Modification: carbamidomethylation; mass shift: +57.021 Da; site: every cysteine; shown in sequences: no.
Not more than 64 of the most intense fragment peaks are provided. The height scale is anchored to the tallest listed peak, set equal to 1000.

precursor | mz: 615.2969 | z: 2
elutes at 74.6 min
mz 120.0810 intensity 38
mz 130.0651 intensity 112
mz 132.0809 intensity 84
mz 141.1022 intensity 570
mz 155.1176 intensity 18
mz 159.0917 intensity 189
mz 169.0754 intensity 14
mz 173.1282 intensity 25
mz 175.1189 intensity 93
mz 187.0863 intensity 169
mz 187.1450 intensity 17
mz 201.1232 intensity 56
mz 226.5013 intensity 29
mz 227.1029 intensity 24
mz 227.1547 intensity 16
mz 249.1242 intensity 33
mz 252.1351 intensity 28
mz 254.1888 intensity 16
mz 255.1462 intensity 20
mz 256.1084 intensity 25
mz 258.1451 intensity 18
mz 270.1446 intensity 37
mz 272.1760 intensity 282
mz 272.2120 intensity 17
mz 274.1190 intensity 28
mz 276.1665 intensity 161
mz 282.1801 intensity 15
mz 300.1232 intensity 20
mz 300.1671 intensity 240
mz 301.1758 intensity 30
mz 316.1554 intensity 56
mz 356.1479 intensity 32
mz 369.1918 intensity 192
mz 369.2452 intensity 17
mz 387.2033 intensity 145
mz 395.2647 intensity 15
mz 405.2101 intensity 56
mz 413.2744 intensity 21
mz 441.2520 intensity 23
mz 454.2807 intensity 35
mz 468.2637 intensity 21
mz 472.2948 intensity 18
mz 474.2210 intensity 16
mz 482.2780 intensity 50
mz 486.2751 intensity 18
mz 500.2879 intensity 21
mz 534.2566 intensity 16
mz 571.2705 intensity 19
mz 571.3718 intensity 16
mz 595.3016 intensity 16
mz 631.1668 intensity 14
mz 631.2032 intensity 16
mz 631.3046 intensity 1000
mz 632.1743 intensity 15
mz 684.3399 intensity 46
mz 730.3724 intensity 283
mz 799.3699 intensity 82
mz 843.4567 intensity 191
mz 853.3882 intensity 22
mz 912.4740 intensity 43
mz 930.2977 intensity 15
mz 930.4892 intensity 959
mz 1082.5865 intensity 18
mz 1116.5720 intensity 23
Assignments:
y1	175.1189
y6	799.3699
y5	684.3399
y7	912.4740
imm. F	120.0810
b3-H2O	300.1232
Top hit: ESTIDSFFQR (70%)
Neutral mass: 1228.579 Da

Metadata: Sample origin: Sporothrix sp. The protein sample was treated with trypsin for digestion. Peptides were fragmented with HCD and the spectra were recorded on Orbitrap Exploris 480.